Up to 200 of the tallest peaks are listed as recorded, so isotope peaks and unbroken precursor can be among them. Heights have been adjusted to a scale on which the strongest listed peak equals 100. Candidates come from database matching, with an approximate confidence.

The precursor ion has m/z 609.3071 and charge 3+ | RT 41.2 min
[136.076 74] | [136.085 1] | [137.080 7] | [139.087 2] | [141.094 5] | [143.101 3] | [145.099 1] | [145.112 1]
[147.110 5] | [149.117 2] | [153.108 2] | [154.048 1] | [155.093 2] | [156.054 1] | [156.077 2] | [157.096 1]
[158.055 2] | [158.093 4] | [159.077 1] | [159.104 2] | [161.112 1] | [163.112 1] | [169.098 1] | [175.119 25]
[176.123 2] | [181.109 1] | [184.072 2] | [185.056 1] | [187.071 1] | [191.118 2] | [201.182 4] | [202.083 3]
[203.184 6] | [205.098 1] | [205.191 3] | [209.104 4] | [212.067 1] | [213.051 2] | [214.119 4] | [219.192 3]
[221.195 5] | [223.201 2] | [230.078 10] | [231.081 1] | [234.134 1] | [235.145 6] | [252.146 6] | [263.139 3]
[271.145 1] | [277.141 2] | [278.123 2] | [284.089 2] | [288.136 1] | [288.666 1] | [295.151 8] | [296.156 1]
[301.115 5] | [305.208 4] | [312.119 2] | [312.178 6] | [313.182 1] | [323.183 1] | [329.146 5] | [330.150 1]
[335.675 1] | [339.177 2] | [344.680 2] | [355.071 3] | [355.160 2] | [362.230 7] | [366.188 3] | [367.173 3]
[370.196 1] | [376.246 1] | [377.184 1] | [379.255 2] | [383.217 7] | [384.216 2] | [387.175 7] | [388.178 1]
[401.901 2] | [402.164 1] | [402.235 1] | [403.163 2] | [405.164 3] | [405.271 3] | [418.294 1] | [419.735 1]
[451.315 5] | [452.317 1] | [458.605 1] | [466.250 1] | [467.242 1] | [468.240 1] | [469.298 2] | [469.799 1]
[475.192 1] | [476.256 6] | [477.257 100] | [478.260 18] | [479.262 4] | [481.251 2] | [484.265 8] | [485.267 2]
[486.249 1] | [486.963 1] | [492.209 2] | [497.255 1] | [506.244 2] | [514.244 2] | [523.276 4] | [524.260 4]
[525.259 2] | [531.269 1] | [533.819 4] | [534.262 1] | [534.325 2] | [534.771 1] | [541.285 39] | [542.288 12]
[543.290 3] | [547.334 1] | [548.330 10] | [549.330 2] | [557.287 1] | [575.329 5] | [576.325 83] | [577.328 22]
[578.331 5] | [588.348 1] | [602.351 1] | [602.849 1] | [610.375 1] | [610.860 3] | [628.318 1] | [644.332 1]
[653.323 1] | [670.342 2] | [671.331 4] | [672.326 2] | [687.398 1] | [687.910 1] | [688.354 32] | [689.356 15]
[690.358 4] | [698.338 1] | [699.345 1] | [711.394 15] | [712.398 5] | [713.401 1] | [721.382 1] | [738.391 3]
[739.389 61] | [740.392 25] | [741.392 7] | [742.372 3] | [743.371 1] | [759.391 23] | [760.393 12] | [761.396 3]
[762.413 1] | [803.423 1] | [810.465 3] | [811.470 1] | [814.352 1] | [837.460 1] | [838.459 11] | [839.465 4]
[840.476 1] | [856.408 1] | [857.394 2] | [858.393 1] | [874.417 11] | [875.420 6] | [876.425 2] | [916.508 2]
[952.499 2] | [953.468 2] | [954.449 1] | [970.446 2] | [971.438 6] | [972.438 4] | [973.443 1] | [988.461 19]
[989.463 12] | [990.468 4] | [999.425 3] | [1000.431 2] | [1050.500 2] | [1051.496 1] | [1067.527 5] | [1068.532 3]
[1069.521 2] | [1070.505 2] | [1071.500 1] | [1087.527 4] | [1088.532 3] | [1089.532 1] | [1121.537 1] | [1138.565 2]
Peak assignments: y(1) 175.119, y(2) 312.178, y(3) 383.217, y(4) 484.265, y(5) 541.285, y(5)++ 271.145, y(6) 688.354, y(6)++ 344.680, y(7) 759.391, y(8) 874.417, y(9) 988.461, y(10) 1087.527, b(1) 362.230, b(2) 477.257, b(3) 576.325, b(4) 739.389, b(5) 838.459, b(6) 952.499, b(7) 1067.527, b(8) 1138.565, y(1)-NH3 158.093, y(2)-NH3 295.151, y(3)-NH3 366.188, y(4)-H2O 466.250, y(4)-NH3 467.242, y(5)-H2O 523.276, y(5)-NH3 524.260, y(6)-H2O 670.342, y(6)-NH3 671.331, y(6)-H2O++ 335.675, y(7)-NH3 742.372, y(8)-H2O 856.408, y(8)-NH3 857.394, y(9)-H2O 970.446, y(9)-NH3 971.438, y(10)-H2O 1069.521, y(10)-NH3 1070.505, b(4)-H2O 721.382, b(7)-NH3 1050.500, b(8)-NH3 1121.537, a(3) 548.330, a(4) 711.394, a(5) 810.465, internal GT 159.077, internal AH-CO 181.109, internal DA 187.071, internal ND-CO 202.083, internal FG 205.098, internal AH 209.104, internal VN 214.119, internal ND 230.078, internal VY-CO 235.145, internal VY 263.139, internal NDA 301.115, internal VND 329.146, internal GTAH 367.173, internal YVN 377.184, internal YVND 492.209, Y immonium 136.076, Y immonium M+1 137.080, y(1) M+1 176.123, internal ND M+1 231.081, y(2)-NH3 M+1 296.156, y(2) M+1 313.182, internal VND M+1 330.150, y(3) M+1 384.216, b(2) M+1 478.260, b(2) M+2 479.262, y(4) M+1 485.267, y(5)-NH3 M+1 525.259, y(5) M+1 542.288, y(5) M+2 543.290, a(3) M+1 549.330, b(3) M+1 577.328, b(3) M+2 578.331, y(6) M+1 689.356, y(6) M+2 690.358, a(4) M+1 712.398, a(4) M+2 713.401, b(4) M+1 740.392, b(4) M+2 741.392, y(7)-NH3 M+1 743.371, y(7) M+1 760.393, y(7) M+2 761.396, a(5) M+1 811.470, b(5) M+1 839.465, b(5) M+2 840.476, y(8)-NH3 M+1 858.393, y(8) M+1 875.420, y(8) M+2 876.425, y(9)-NH3 M+1 972.438, y(9)-NH3 M+2 973.443, y(9) M+1 989.463, y(9) M+2 990.468, b(7)-NH3 M+1 1051.496, b(7) M+1 1068.532, y(10)-NH3 M+1 1071.500, y(10) M+1 1088.532, y(10) M+2 1089.532
Ranked matches:
1) [iTRAQ8plex]-GDVYVNDAFGTAHR | high, 99%
Modifications: an iTRAQ 8-plex tag on the N-terminus
Formula: C73[13C]7H120N23[15N]O25
Mass error: -3.7 ppm
Intensity explained: 81%
Bond coverage: 13 of 13
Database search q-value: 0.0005
Stretches of unproven order: none

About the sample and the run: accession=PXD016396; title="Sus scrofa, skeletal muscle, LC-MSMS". The specimen is from Sus scrofa domesticus. Recorded for this sample: run type: fraction series; strain: Duroc x Landrace x Large White crossbred; material: longissimus dorsi skeletal muscle; multiplexed diets: control (1.31% lysine), lysine deficiency (0.83% lysine), lysine rescue, pooled reference; fraction: 12. Protein digestion was performed with trypsin. Fragmentation: HCD; instrument: Orbitrap Fusion.